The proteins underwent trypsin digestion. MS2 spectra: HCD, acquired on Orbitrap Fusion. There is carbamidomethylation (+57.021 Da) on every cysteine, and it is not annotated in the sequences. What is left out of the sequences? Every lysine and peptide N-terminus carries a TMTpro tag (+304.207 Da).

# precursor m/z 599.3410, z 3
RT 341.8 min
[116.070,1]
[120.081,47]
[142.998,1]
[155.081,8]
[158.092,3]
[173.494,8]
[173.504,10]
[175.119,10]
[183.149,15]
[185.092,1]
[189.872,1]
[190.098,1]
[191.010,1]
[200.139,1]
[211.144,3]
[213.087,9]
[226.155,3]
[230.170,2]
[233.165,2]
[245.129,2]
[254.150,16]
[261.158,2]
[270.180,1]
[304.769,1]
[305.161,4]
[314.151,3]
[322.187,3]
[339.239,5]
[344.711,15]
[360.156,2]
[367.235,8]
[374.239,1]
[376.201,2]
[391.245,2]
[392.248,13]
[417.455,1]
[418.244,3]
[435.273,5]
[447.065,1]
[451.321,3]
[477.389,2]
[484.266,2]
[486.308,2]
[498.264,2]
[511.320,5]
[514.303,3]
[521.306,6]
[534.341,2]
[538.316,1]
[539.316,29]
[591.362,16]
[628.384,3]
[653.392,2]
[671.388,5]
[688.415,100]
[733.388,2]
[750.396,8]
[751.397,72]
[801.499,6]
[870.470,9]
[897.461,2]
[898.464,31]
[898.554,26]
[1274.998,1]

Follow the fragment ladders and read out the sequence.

For the precursor at m/z 599.3410 in charge state 3+, the neutral mass is 1795.001 Da.

y series (read from the C-terminus; start 19.018, water plus a proton):
y1 175.119: +156.101 = R
y2 322.187: +147.068 = F
y3 435.273: +113.086 = L/I
y4 534.341: +99.068 = V
y5 591.362: +57.021 = G
y6 688.415: +97.053 = P
y7 801.499: +113.084 = L/I
y8 898.554: +97.055 = P
Intact peptide (MH+) less the final y ion: 897.45 = a gap that this step does not resolve

b ions, from the N-terminus, starting at a proton (1.007):
b1 392.248: +391.241 = S with the terminal +304.21
b2 539.316: +147.068 = F
b4 751.397: +212.081 = a gap (could be D + P, in either order)
b5 898.464: +147.067 = F

What the steps support is SF[212.081]FPLPGVLFR; they leave the rest open. L is written for L/I.

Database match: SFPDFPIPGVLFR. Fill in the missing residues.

The gap of 212.081 is PD, calculated 212.080.
Calculated mass 1794.999 Da; observed 1795.001 Da.

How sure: 99%
Ions assigned: 688.415 y6; 751.397 b4; 120.081 F immonium; 898.464 b5; 539.316 b2; 898.554 y8; 254.150 PGV internal; 591.362 y5; 344.711 y6 2+; 183.149 PI-CO internal; 392.248 b1; 175.119 y1; 870.470 a5; 213.087 PD internal; 155.081 PG internal; 367.235 IPGV internal; 521.306 b2-H2O; 801.499 y7; 435.273 y3; 671.388 y6-NH3; 511.320 a2; 305.161 y2-NH3; 211.144 PI internal; 322.187 y2; 514.303 PGVLF internal; 158.092 y1-NH3; 418.244 y3-NH3; 261.158 LF internal; 360.156 FPD internal; 233.165 LF-CO internal; 534.341 y4; 245.129 FP internal; 733.388 b4-H2O; 270.180 GVL internal; 185.092 PD-CO internal